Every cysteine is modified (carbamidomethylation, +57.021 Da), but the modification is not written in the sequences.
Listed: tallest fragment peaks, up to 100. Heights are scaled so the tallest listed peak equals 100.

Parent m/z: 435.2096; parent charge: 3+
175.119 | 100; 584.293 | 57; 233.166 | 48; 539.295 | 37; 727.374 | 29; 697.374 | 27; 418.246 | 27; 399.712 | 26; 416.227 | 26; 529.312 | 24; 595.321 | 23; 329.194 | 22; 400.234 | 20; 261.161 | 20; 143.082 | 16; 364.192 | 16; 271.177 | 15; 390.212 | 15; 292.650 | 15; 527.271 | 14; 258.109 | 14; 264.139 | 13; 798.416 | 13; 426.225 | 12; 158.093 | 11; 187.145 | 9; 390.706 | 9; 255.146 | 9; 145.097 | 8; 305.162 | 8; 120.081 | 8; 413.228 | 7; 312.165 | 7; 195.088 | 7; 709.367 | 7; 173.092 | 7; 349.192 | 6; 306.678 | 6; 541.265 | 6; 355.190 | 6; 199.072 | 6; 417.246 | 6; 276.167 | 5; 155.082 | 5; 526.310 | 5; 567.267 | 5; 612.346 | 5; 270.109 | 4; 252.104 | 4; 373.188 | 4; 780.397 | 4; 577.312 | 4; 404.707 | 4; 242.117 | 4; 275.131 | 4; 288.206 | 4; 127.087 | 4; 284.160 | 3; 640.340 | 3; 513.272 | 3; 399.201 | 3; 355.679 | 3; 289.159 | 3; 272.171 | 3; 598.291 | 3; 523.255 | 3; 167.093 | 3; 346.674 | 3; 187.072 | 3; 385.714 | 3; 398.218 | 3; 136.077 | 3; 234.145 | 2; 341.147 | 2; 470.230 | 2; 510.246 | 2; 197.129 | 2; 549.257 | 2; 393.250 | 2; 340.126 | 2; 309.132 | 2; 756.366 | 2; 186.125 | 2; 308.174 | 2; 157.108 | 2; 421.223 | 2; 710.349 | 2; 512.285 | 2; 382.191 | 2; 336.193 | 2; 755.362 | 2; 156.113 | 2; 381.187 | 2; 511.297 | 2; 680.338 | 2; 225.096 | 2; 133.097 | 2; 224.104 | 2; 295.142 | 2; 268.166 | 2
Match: DSHVDSHLHTR (secure, 98%)
Matched intensity: 15%; Bonds covered: 5 of 10; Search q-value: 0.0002; Protein's organism: Mus musculus; Neutral mass: 1302.607 Da; Residues whose order the peaks leave open: D1-H3, V4-H7
Interpreted peaks: 175.12 is y1 | 158.09 is y1-NH3 | 255.15 is y4-NH3++ | 413.23 is y3 | 276.17 is y2 | 526.31 is y4 | 340.13 is b3 | 157.11 is y1-H2O

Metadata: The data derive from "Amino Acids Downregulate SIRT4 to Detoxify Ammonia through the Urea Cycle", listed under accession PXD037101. Source organism: Mus musculus. The digest was prepared with trypsin. Spectra were recorded on Orbitrap Fusion Lumos using HCD fragmentation.